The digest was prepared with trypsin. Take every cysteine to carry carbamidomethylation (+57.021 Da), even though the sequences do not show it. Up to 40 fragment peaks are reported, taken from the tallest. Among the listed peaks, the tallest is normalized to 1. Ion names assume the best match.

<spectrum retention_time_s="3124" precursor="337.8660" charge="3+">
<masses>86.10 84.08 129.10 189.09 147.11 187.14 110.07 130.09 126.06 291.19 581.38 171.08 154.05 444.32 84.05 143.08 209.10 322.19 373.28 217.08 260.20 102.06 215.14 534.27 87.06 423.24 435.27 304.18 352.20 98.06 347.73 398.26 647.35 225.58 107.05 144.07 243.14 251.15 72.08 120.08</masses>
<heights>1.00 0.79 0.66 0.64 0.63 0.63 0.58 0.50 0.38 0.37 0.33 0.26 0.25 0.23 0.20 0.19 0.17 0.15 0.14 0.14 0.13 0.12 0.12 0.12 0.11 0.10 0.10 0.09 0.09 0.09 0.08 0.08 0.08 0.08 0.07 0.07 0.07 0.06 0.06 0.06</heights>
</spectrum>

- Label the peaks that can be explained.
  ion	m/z
immonium L/I	86.10
immonium K-NH3	84.08
y1-H2O	129.10
a2	189.09
y1	147.11
y3²⁺	187.14
immonium H	110.07
y1-NH3	130.09
y5²⁺	291.19
y5	581.38
y4	444.32
immonium E-H2O	84.05
internal-HA	209.10
internal-LHA	322.19
y3	373.28
b2	217.08
y2	260.20
immonium E	102.06
internal-TL	215.14
internal-TLHA	423.24
internal-LHAL	435.27
internal-TLH	352.20
y6²⁺	347.73
y7²⁺	398.26
internal-LH	251.15

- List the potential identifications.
  SETLHALLK
Certainty: 0.99